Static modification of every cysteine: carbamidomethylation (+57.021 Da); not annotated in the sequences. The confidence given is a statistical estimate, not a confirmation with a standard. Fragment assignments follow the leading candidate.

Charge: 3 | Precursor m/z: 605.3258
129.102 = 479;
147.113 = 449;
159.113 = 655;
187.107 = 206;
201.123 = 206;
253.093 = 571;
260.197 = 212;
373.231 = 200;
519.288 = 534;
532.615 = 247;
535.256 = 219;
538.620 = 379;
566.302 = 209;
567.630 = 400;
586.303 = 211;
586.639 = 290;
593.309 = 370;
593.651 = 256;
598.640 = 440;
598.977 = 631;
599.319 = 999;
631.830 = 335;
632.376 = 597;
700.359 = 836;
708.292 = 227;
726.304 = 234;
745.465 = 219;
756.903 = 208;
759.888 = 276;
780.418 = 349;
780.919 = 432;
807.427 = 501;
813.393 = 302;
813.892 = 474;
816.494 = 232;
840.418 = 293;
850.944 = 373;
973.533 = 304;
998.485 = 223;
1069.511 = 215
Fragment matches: 519.288 = y4; 632.376 = y5 +L; 745.465 = y6 +L; 373.231 = y6++; 816.494 = y7 +A; 631.830 = y11++; 700.359 = y12++ +H; 756.903 = y13++ +L; 807.427 = y14++ +T; 538.620 = y14+++; 850.944 = y15++ +S; 567.630 = y15+++; 201.123 = b2 +LS; 998.485 = b9; 1069.511 = b10 +A; 535.256 = b10++; 599.319 = prec-H2O+++
Ranked matches:
1. LSTLHCQGTALLDKTR: 0.99
Modified residues: only the fixed ones
Molecular formula: C76H132N24O25S
Precursor error: +2.2 ppm
Intensity explained: 45%
Bonds covered: 9 of 15
Precursor neutral mass: 1812.956 Da
Order not fixed by the main ion series: C6-T9, D13-R16

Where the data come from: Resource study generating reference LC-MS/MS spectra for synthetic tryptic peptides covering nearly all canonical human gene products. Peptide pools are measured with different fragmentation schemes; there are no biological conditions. Ion dissociation was performed by HCD. Sample: chemically synthesised peptides.